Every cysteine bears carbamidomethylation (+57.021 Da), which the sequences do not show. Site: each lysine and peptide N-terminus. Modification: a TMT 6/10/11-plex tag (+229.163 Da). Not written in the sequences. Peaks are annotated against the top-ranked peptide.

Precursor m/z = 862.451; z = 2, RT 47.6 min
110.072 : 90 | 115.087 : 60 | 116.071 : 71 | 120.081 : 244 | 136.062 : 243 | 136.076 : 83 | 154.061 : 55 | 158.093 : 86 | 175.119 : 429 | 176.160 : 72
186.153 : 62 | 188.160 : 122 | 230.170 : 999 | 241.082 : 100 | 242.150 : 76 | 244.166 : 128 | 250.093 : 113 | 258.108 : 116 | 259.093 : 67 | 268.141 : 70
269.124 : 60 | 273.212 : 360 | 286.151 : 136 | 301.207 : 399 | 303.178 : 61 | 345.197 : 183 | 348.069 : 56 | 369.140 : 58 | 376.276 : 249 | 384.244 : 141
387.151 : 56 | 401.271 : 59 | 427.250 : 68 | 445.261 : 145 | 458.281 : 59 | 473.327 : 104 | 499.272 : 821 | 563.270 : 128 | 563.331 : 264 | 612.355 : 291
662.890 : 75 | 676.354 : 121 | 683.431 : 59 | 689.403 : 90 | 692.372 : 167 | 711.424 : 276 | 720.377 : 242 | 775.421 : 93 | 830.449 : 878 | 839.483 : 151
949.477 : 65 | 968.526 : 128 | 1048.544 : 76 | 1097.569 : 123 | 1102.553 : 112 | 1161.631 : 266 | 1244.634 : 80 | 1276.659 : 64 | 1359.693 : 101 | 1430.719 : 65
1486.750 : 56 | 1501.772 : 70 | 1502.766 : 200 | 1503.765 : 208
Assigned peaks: 120.081 immonium F | 158.093 y1-NH3 | 175.119 y1 | 230.170 intact tag | 273.212 a1 | 286.151 y2-NH3 | 301.207 b1 | 303.178 y2 | 369.140 int. QEE-H2O | 384.244 b2-CH4SO | 387.151 int. QEE | 499.272 b3-CH4SO | 563.270 b3 | 563.331 y4 | 612.355 b4-CH4SO | 676.354 b4 | 692.372 y5 | 711.424 b5-CH4SO | 775.421 b5 | 830.449 p-CH4SO 2+ | 839.483 b6-CH4SO | 949.477 y7 | 968.526 b7-CH4SO | 1048.544 y8 | 1097.569 b8-CH4SO | 1161.631 y9 | 1244.634 b9-CH4SO | 1276.659 y10 | 1359.693 y11-CH4SO
Best candidate: AM[+15.9949]DLVQEEFLQR
Match confidence: 0.99
Molecular formula: C72[13C]4H123N18[15N]O24S | Monoisotopic mass: 1722.8814 Da | Share of listed intensity explained: 66% | Bonds covered: 9 of 11 | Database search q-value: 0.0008 | Source protein: MYG1 exonuclease (Myg1, Q9JK81) | Residues: 219-230 | Protein's organism: Mus musculus | Precursor neutral mass: 1722.887 Da | Residues the ladder does not order: Q6-E7, F9-L10

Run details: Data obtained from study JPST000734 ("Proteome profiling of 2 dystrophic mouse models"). The sample analysed here came from Mus musculus. Sample conditions: strain: C57BL/6 background; material: tibialis anterior muscle; health: mixed: healthy and Duchenne muscular dystrophy models; time: 80 weeks of age; multiplexed genotypes: wild type, mdx, mdx52 (3 mice each); fraction: IEF fraction 25. The digestion used trypsin. Precursors were fragmented using HCD; instrument: Q Exactive.